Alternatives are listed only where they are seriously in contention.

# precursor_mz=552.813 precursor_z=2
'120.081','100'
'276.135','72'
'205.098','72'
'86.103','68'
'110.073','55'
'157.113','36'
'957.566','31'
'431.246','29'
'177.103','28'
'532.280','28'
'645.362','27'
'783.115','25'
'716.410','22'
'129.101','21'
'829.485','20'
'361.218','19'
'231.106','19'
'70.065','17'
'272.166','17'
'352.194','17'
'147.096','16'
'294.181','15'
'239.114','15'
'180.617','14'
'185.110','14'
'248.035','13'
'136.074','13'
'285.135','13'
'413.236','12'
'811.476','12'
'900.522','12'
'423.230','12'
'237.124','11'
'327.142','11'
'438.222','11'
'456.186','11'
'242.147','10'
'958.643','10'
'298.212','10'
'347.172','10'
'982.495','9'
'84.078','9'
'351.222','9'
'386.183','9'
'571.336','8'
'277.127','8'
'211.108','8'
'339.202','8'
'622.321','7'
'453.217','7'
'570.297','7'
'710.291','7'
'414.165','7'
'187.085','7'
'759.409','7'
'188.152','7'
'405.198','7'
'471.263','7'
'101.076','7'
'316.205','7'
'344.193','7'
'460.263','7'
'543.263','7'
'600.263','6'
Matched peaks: H immonium = 110.073 | F immonium = 120.081 | y1-H2O = 129.101 | a2 = 177.103 | b2-H2O = 187.085 | b2 = 205.098 | int(TH) = 239.114 | int(GAL) = 242.147 | b3 = 276.135 | int(HF) = 285.135 | y2 = 294.181 | int(LAL) = 298.212 | int(LTH) = 352.194 | int(THF) = 386.183 | y3-H2O = 413.236 | int(ALTH) = 423.230 | y3 = 431.246 | b5 = 460.263 | y4 = 532.280 | y5 = 645.362 | y6 = 716.410 | b8 = 811.476 | y7 = 829.485 | y8 = 900.522 | y9 = 957.566
Rank 1: FGALALTHFK (very strong)
Modifications: none; Elemental formula: C54H81N13O12; From protein: 4-aminobutyrate aminotransferase, mitochondrial isoform X2 (412177, A0A7M7R9N0); Position in protein: 214-223; Protein's organism: Apis mellifera; Specificity: one end was not made by the enzyme; Order not fixed by the main ion series: F9-K10

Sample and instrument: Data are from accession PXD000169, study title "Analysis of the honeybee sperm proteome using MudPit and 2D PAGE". Source organism: Apis mellifera. Recorded for this sample: material: sperm; time: adult male, 2-3 weeks after emergence; method: MudPIT, strong cation exchange then C18, Agilent QTOF. The protease used was trypsin.